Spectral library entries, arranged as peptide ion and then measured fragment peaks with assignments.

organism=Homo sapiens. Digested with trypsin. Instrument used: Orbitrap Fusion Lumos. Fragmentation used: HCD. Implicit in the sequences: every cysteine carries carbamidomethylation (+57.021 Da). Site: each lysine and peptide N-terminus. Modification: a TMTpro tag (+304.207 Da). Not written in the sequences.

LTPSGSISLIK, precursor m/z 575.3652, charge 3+
```
155.118 (0.02)
173.128 (0.13) [int SI-28]
178.405 (0.07)
178.411 (0.07)
183.113 (0.05) [int SI-18]
199.180 (0.03)
201.123 (0.08) [int SI]
224.103 (0.04)
230.170 (0.06)
233.180 (0.02)
270.145 (0.07) [int SIS-18]
282.706 (0.03) [y2^2+]
288.155 (0.02) [int SIS]
299.698 (0.04)
305.214 (0.04) [whole tag]
311.135 (0.10)
327.166 (0.03)
329.146 (0.02) [int PSGS]
343.214 (0.05)
352.219 (0.03)
371.725 (0.10)
388.288 (0.02)
401.243 (0.03)
406.235 (0.08)
410.249 (0.05)
415.241 (0.13)
418.299 (0.17) [b1]
424.246 (0.09)
450.318 (0.05)
451.320 (1.00) [y1]
457.785 (0.06)
461.304 (0.02)
471.783 (0.04)
475.320 (0.03)
501.336 (0.06) [b2-18]
506.294 (0.10)
511.251 (0.03)
515.299 (0.06)
518.344 (0.03)
519.346 (0.70) [b2]
524.304 (0.08)
563.402 (0.04)
564.404 (0.95) [y2]
632.394 (0.02)
677.488 (0.20) [y3]
703.431 (0.17) [b4]
742.441 (0.02) [b5-18]
746.509 (0.03) [y4-18]
760.452 (0.24) [b5]
764.519 (0.36) [y4]
819.489 (0.06) [a6]
828.471 (0.02)
829.473 (0.51) [b6-18]
846.483 (0.02)
847.484 (0.59) [b6]
898.495 (0.02)
916.505 (0.03)
932.573 (0.02) [a7]
942.556 (0.02) [b7-18]
960.568 (0.06) [b7]
1029.588 (0.33) [b8-18]
1047.599 (0.09) [b8]
1142.673 (0.02) [b9-18]
1160.682 (0.02) [b9]
```
Confidence in the match: very strong, 99%